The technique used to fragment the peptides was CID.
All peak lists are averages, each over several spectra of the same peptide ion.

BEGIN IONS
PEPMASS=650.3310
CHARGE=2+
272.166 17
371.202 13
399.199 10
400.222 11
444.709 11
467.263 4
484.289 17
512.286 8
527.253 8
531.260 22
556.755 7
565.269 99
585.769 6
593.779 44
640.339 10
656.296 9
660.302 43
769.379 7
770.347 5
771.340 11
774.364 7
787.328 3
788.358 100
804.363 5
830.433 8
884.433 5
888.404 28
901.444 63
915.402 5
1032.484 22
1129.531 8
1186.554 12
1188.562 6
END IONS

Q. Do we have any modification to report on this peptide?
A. Nope.

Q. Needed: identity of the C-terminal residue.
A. Residue: arginine (R).

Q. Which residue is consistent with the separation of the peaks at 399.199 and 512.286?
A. They sit 113.087 apart, and that matches leucine or isoleucine (L/I) (residue mass 113.084).

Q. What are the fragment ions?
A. 272.166 is y2 +PR; 400.222 is y3 +Q; 531.260 is y4 +M; 660.302 is y5 +E; 788.358 is y6 +Q; 901.444 is y7 +L; 1032.484 is y8 +M; 1129.531 is y9 +P; 565.269 is y9(2+); 1186.554 is y10 +G; 593.779 is y10(2+); 399.199 is b4; 512.286 is b5 +L; 640.339 is b6 +Q; 769.379 is b7 +E; 770.347 is y6-H2O; 771.340 is y6-NH3; 556.755 is y9-NH3(2+); 371.202 is a4; 484.289 is a5

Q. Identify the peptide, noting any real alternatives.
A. IGPMLQEMQPR (0.99)

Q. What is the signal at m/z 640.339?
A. The peak at m/z 640.339 is b6: the first 6 residues (IGPMLQ), charge 1+.

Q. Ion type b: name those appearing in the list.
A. b4, b5, b6 and b7.

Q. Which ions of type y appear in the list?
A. y2, y3, y4, y5, y6, y7, y8, y9 and y10.